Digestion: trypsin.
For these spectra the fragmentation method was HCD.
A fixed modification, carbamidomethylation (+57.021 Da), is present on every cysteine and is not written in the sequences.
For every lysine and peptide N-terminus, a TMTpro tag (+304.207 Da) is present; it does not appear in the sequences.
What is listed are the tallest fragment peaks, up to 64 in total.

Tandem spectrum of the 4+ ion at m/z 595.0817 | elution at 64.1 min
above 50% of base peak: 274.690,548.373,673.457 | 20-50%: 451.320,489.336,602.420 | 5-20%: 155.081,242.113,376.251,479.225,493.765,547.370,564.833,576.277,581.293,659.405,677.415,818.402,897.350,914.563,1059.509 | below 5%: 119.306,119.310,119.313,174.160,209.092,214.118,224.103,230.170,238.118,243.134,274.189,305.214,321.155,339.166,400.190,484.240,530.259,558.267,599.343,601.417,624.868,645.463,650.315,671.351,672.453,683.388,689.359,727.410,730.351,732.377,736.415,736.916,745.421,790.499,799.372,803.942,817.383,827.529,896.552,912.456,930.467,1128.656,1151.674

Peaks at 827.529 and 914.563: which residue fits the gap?
Taking the difference yields 87.034, in agreement with serine (S), residue mass 87.032.

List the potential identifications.
AILAPGSPAS[+79.9663]PPGSLEPK
Certainty: very high

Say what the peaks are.
155.081 is internal PG; 224.103 is internal PGS-H2O; 242.113 is internal PGS; 243.134 is internal LE; 274.690 is y(2)^2; 305.214 is intact tag; 339.166 is internal PGSP; 376.251 is b(1); 451.320 is y(1); 484.240 is internal PGSLE; 489.336 is b(2); 548.373 is y(2); 564.833 is y(8)^2; 581.293 is internal PPGSLE; 599.343 is y(9)-H3PO4^2; 602.420 is b(3); 645.463 is a(4); 659.405 is y(3)-H2O; 673.457 is b(4); 677.415 is y(3); 683.388 is y(11)-H3PO4^2; 732.377 is y(11)^2; 790.499 is y(4); 803.942 is y(14)-H3PO4^2; 827.529 is b(6); 896.552 is b(7)-H2O; 914.563 is b(7); 1128.656 is y(8); 1151.674 is b(10)-H3PO4

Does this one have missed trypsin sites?
There are none.

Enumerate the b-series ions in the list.
b1, b2, b3, b4, b6 and b7.